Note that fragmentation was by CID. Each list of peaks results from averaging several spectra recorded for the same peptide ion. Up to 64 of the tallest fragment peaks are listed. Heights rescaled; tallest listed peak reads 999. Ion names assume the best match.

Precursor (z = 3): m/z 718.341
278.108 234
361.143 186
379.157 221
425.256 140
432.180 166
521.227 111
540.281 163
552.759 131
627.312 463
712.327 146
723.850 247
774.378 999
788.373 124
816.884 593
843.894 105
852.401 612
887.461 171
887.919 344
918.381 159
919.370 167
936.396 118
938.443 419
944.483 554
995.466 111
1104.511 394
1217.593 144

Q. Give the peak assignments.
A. 425.256: y(3) +IHR; 540.281: y(4) +D; 627.312: y(5) +S; 774.378: y(6) +F; 887.461: y(7) +I; 944.483: y(8) +G; 1104.511: y(9) +C(cam); 552.759: y(9)++; 1217.593: y(10) +L; 723.850: y(13)++ +GTA; 788.373: y(14)++ +E; 816.884: y(15)++ +G; 852.401: y(16)++ +A; 887.919: y(17)++ +A; 938.443: y(18)++ +T; 995.466: y(19)++ +N; 278.108: b(2) +YN; 379.157: b(3) +T; 521.227: b(5) +AA; 936.396: b(10); 843.894: y(16)-NH3++; 361.143: b(3)-H2O; 432.180: b(4)-H2O; 918.381: b(10)-H2O; 919.370: b(10)-NH3; 712.327: prec-H2O+++

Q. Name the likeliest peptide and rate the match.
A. {"YNTAAGEGTALC(cam)GIFSDIHR": "99%"}

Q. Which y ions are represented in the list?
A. y3, y4, y5, y6, y7, y8, y9, y10, y13, y14, y15, y16, y17, y18 and y19.